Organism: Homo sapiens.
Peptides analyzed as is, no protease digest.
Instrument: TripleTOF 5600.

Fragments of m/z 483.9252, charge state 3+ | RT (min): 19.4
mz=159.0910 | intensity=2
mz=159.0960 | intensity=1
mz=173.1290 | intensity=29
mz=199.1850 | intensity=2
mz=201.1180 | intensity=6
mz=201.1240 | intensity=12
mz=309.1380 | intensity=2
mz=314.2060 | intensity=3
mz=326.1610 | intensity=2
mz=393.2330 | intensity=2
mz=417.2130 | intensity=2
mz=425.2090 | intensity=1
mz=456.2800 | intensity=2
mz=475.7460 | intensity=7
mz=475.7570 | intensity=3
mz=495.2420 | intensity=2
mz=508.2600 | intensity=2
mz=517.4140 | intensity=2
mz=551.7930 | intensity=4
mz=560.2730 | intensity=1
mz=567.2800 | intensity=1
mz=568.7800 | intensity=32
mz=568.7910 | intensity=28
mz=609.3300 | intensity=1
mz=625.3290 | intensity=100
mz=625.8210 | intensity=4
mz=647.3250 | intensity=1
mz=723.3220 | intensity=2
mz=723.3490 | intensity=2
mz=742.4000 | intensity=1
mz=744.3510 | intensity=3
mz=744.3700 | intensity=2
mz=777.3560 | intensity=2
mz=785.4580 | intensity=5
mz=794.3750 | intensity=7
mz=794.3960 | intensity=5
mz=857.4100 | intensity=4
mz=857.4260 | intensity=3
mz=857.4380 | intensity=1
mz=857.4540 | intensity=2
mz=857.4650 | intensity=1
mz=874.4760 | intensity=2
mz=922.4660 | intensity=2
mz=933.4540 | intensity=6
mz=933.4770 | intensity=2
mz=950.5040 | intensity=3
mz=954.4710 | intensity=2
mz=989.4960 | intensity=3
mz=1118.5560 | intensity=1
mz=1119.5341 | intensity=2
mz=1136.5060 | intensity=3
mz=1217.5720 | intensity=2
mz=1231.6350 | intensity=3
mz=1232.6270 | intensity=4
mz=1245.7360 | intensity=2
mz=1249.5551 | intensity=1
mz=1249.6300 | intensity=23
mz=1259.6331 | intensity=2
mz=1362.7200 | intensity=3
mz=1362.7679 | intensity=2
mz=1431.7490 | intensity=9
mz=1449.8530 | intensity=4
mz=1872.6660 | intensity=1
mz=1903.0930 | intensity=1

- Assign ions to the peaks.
  393.2330 is y3; 508.2600 is y4; 723.3490 is y6; 794.3750 is y7; 950.5040 is y8; 475.7460 is y8++; 568.7800 is y9++; 1249.6300 is y10; 625.3290 is y10++; 1362.7200 is y11; 201.1240 is b2; 314.2060 is b3; 777.3560 is y7-NH3; 933.4540 is y8-NH3; 1118.5560 is y9-H2O; 1119.5341 is y9-NH3; 560.2730 is y9-NH3++; 1231.6350 is y10-H2O; 1232.6270 is y10-NH3; 173.1290 is a2; 456.2800 is internal LWR; 159.0910 is immonium W; 625.8210 is y10++ M+1

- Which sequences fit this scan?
  SLLWRANTDRAF (0.99)